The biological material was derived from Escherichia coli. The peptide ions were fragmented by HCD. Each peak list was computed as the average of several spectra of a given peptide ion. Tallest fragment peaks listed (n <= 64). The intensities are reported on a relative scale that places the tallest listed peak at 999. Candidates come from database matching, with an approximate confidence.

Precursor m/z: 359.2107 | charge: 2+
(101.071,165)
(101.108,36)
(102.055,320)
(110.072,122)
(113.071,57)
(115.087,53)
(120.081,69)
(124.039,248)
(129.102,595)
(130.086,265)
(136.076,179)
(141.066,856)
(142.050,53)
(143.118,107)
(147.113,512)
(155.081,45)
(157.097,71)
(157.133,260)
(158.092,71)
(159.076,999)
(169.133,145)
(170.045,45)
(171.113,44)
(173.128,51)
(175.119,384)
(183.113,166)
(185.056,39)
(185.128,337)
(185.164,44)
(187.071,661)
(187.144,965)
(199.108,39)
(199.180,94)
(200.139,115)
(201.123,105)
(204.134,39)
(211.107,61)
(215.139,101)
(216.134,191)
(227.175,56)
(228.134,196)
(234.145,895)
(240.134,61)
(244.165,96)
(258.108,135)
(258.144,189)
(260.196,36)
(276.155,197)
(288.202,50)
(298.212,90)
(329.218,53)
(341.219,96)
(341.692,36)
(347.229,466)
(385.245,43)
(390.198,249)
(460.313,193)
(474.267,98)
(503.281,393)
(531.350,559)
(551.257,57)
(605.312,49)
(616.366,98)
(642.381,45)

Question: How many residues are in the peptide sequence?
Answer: 7 residues.

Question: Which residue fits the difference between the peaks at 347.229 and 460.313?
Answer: The distance between the peaks is 113.084, which fits the residue mass of leucine or isoleucine (L/I), 113.084.

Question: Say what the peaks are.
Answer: 147.113 y1+ | 234.145 y2+ | 347.229 y3+ | 460.313 y4+ | 531.350 y5+ | 187.071 b2+ | 258.108 b3+ | 129.102 y1-H2O+ | 130.086 y1-NH3+ | 216.134 y2-H2O+ | 329.218 y3-H2O+ | 642.381 y6-H2O+ | 159.076 a2+ | 298.212 internal ALL | 385.245 internal ALLS | 101.108 imm(K) | 102.055 imm(E)

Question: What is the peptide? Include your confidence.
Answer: {"GEALLSK": "99%"}

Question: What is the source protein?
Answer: Ancillary SecYEG translocon subunit (yfgM, P76576), residues 165 to 171.

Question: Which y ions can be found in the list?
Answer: y1, y2, y3, y4 and y5.

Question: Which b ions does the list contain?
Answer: b2 and b3.

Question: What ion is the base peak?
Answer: At m/z 159.076: a2+, corresponding to the first 2 residues (GE), charge 1+, minus CO.